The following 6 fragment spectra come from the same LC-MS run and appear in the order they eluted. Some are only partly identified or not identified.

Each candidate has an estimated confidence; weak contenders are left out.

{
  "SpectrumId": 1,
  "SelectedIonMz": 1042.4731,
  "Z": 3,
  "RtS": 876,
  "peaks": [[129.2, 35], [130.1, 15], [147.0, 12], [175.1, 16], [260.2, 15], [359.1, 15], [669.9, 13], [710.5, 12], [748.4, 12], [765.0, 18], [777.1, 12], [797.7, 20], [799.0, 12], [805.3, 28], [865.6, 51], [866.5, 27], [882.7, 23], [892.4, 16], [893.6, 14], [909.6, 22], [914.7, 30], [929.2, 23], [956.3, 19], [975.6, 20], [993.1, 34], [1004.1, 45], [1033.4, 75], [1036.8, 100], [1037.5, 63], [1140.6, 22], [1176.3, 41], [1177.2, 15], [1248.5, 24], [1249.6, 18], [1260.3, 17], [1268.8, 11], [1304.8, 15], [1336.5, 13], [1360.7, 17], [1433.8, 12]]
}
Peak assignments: {"147.0": "y1 +K", "260.2": "y2 +I", "748.4": "y7", "805.3": "y8 +G", "892.4": "y9 +S", "1140.6": "y11 +TF", "1268.8": "y12 +Q", "799.0": "y15++ +AKE", "1004.1": "y29+++", "359.1": "b3 +DSR", "765.0": "b15++", "929.2": "b18++ +AKE", "993.1": "b19++ +Q", "129.2": "y1-H2O", "175.1": "a2"}
Leading candidate: DSRPSQAAGDNQGDEAKEQTFSGGTSQDIK with an M+1 precursor
Assignment confidence: 0.85
Formula: C125H198N40O54
Calculated monoisotopic mass: 3123.3977 Da
Cleavages seen: 10 of 29

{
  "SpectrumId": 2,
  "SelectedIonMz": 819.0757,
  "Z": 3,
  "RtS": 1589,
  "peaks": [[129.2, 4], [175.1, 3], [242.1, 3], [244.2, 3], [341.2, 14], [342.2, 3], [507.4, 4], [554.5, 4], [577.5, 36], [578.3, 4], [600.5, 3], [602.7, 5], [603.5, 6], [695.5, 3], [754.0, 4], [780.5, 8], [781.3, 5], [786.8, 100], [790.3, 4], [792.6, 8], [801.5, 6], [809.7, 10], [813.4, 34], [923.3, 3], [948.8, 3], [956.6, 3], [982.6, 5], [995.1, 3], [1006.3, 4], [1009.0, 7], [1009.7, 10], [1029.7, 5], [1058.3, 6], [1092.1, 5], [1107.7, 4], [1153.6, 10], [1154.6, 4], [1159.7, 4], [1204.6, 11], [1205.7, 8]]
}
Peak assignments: {"244.2": "y2 +PK", "341.2": "y3 +P", "695.5": "y6 +KPE", "1107.7": "y10", "554.5": "y10++", "1204.6": "y11 +P", "602.7": "y11++", "507.4": "b9++", "129.2": "y1-H2O", "1153.6": "b11-H3PO4", "577.5": "b11-H3PO4++", "1009.0": "b19-H3PO4++", "786.8": "parent-H3PO4+++", "813.4": "parent-H2O+++", "1154.6": "b11-H3PO4 iso1", "1205.7": "y11 iso1"}
Leading candidate: AASRDQLRDAS[Phospho]PPPAFKPEPPK
Assignment confidence: 0.85
Formula: C105H168N31O35P
Calculated monoisotopic mass: 2454.2057 Da
Cleavages seen: 6 of 21

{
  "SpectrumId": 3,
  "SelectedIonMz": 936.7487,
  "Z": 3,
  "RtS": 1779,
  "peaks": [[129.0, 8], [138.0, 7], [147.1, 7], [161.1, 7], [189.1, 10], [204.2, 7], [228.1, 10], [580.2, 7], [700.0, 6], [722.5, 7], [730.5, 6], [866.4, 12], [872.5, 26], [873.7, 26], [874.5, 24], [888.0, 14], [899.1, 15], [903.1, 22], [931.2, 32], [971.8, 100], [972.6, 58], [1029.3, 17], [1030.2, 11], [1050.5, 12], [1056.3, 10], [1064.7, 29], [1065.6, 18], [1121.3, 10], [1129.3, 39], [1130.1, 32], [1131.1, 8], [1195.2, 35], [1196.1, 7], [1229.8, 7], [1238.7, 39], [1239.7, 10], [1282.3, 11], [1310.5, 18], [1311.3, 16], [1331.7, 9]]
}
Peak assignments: {"147.1": "y1 +K", "971.8": "y16++", "1029.3": "y17++ +D", "1064.7": "y18++ +A", "1129.3": "y19++ +E", "1195.2": "y20++ +M", "1238.7": "y21++ +S", "1282.3": "y22++ +S", "1310.5": "y23++ +G", "903.1": "y24+++ +S", "189.1": "b2 +TS", "1331.7": "b24++", "888.0": "b24+++", "129.0": "y1-H2O", "1056.3": "y18-H2O++", "1229.8": "y21-H2O++", "228.1": "b3-H2O", "161.1": "a2", "866.4": "b9 or y14++"}
Leading candidate: TSGSSMEADPNARPEEEARWEVCQ[Deamidated]K
Assignment confidence: 0.30
Close rivals: TSGSSMEADPN[Deamidated]ARPEEEARWEVCQK, 0.05
Too few site-determining ions to place the modification firmly.

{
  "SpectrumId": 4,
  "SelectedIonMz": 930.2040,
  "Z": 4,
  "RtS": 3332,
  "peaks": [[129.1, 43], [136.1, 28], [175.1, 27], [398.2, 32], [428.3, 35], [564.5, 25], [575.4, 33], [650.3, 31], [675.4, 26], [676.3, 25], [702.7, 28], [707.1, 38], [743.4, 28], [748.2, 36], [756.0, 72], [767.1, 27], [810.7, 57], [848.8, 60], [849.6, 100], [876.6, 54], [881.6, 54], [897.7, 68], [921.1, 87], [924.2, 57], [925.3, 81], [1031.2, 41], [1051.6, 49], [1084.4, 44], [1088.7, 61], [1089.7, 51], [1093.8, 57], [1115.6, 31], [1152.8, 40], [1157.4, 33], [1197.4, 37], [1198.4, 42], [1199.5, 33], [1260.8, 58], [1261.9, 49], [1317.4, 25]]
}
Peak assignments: {"675.4": "y6", "876.6": "y9 +GSG", "1093.8": "y12 +CGG", "702.7": "y15++ +PLT", "767.1": "y16++ +K", "810.7": "y17++ +S", "1031.2": "y21++", "1088.7": "y22++ +D", "1152.8": "y23++ +Q", "1260.8": "y25++ +SE", "1317.4": "y26++ +I", "650.3": "b6", "1084.4": "b10", "1197.4": "b11 +I", "129.1": "y1-H2O", "1157.4": "b21++ or b34+++"}
Leading candidate: GHQQAQDTSMISEQDSQLLSKPLTCGGGSGIVQSTK with an M+1 precursor
Assignment confidence: 0.90
Formula: C152H254N46O58S2
Calculated monoisotopic mass: 3715.7782 Da
Cleavages seen: 12 of 35

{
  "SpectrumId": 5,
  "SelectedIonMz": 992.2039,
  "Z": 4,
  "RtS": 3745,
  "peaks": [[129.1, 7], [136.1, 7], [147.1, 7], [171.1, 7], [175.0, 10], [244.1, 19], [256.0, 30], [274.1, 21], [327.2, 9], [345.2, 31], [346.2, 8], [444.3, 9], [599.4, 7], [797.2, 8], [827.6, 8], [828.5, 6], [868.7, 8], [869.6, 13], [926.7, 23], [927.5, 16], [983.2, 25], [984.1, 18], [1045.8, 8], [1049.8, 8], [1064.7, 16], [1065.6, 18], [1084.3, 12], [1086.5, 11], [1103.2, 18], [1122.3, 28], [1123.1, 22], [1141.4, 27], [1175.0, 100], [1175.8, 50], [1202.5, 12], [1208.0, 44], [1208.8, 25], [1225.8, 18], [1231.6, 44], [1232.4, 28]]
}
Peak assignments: {"244.1": "y2 +PK", "599.4": "y5 +VKQ", "1086.5": "y9", "926.7": "y16++", "1064.7": "y18++ +YI", "1122.3": "y19++ +D", "1084.3": "y28+++", "1103.2": "y29+++ +G", "1175.0": "y31+++ +TN", "1208.0": "y32+++ +V", "1231.6": "y33+++ +A", "175.0": "b2 +SS", "274.1": "b3 +V", "345.2": "b4 +A", "444.3": "b5 +V", "129.1": "y1-H2O", "256.0": "b3-H2O", "327.2": "b4-H2O", "136.1": "imm. Y"}
Leading candidate: SSVAVTNGGVEHDLDQIDYIDSCTTEEEENDVKQPK with an M+1 precursor
Assignment confidence: 0.85
Formula: C164H258N44O68S
Calculated monoisotopic mass: 3963.7804 Da
Cleavages seen: 12 of 35

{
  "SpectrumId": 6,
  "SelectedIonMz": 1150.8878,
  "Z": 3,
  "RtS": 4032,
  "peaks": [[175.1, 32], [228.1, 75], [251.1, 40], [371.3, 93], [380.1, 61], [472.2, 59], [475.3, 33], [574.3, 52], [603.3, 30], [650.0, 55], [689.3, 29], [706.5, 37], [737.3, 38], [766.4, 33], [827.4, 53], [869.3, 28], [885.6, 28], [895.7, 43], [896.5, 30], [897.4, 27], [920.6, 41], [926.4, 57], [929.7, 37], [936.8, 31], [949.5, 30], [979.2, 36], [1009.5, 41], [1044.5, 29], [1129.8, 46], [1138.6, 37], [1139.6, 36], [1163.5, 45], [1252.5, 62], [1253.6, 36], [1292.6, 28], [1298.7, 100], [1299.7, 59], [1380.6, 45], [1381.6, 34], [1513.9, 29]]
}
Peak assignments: {"175.1": "y1 +R", "371.3": "y3 +PV", "472.2": "y4 +T", "603.3": "y5 +M", "766.4": "y6 +Y", "1009.5": "y8 +NE", "1138.6": "y9 +E", "1252.5": "y10 +N", "1380.6": "y11 +Q", "574.3": "b6", "827.4": "b9 +PGV", "926.4": "b10 +V", "929.7": "b19++", "979.2": "b20++ +V", "885.6": "b18-NH3++", "920.6": "b19-H2O++", "1253.6": "y10 iso1", "1381.6": "y11 iso1"}
Leading candidate: GGKESDPGVVTQDVNTTTAVLQNENEYMTPVR with an M+1 precursor
Assignment confidence: 0.80

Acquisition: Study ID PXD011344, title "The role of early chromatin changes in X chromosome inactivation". Sample: Mus musculus. Recorded for this sample: strain: TX1072 female embryonic stem cell line or derived clone; material: embryonic stem cell nuclear extract; extract: anti-FLAG immunoprecipitation, on-bead digest. Protease for the digest: trypsin. Acquisition details: instrument Orbitrap Fusion, fragmentation HCD. Expect fragment mass errors of up to 0.5 m/z.